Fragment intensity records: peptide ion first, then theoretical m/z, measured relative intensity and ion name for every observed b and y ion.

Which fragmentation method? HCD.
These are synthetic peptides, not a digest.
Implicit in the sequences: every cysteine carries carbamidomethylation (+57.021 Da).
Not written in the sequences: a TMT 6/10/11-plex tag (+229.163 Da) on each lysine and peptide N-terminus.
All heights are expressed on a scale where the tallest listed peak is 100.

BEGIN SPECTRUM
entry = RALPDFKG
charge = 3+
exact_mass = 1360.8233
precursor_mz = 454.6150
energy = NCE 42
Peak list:
[193.64, 63] [b1++]
[229.16, 26] [b2++]
[285.70, 11] [b3++]
[334.23, 12] [b4++]
[386.27, 34] [b1+]
[391.74, 100] [b5++]
[396.73, 3] [y5++]
[433.30, 65] [y2+]
[457.31, 15] [b2+]
[465.27, 4] [b6++]
[570.39, 12] [b3+]
[580.37, 67] [y3+]
[667.45, 2] [b4+]
[695.39, 30] [y4+]
[782.47, 31] [b5+]
[792.45, 15] [y5+]
[905.53, 2] [y6+]
[929.54, 5] [b6+]
[976.57, 2] [y7+]
END SPECTRUM

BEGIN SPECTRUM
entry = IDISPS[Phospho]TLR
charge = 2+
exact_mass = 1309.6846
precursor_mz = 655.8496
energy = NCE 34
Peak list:
[175.12, 74] [y1+]
[288.20, 41] [y2+]
[343.25, 65] [b1+]
[389.25, 15] [y3+]
[458.28, 100] [b2+]
[571.37, 31] [b3+]
[658.40, 61] [b4+]
[755.45, 62] [b5+]
END SPECTRUM

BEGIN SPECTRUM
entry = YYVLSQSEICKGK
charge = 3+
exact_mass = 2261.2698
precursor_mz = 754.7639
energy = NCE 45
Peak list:
[376.28, 50] [y1+]
[393.23, 88] [b1+]
[433.30, 31] [y2+]
[475.80, 2] [y4++]
[532.34, 4] [y5++]
[556.30, 100] [b2+]
[640.38, 3] [y7++]
[655.37, 63] [b3+]
[747.92, 4] [y9++]
[768.45, 30] [b4+]
[790.56, 7] [y3+]
[855.48, 14] [b5+]
[935.53, 2] [y12++]
[950.59, 14] [y4+]
[983.54, 6] [b6+]
[1063.67, 5] [y5+]
[1070.57, 6] [b7+]
[1192.71, 3] [y6+]
[1199.61, 6] [b8+]
[1279.74, 3] [y7+]
[1494.84, 3] [y9+]
END SPECTRUM